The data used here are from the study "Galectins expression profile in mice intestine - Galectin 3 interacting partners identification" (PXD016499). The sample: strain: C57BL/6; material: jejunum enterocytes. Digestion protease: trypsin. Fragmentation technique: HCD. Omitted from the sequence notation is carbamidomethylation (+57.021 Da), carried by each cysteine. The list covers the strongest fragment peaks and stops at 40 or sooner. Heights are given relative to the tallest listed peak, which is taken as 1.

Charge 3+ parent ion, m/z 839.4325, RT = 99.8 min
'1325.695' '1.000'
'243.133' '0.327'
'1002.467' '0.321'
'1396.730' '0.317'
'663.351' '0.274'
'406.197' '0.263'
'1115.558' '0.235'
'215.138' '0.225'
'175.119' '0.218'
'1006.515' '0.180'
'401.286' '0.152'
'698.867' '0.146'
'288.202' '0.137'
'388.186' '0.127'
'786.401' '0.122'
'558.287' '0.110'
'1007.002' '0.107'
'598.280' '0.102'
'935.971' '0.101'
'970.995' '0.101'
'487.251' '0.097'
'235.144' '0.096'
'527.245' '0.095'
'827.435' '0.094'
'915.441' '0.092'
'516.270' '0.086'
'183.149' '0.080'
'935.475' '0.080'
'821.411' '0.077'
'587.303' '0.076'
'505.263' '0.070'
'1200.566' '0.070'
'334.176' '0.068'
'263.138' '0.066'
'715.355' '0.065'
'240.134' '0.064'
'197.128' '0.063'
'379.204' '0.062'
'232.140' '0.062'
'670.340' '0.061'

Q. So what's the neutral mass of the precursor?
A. 2515.276 Da; that is (m/z − 1.00728) times 3.

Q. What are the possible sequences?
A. ELYVAASEGSIAPILSEAQAHFGR
Posterior probability: 0.99

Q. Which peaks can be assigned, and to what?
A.
1325.70 → y12
243.13 → b2
1002.47 → y9
1396.73 → y13
663.35 → y12++
406.20 → b3
1115.56 → y10
215.14 → a2
175.12 → y1
1006.52 → y20++
698.87 → y13++
388.19 → b3-H2O
786.40 → y7
558.29 → y10++
935.97 → y18++ M+1
971.00 → y19++
487.25 → b4-H2O
235.14 → internal YV-CO
827.44 → y16++
915.44 → y8
516.27 → y4
935.48 → y18++
587.30 → y5
505.26 → b4
334.18 → internal YVA
263.14 → internal YV
715.36 → y6
379.20 → y3
232.14 → y2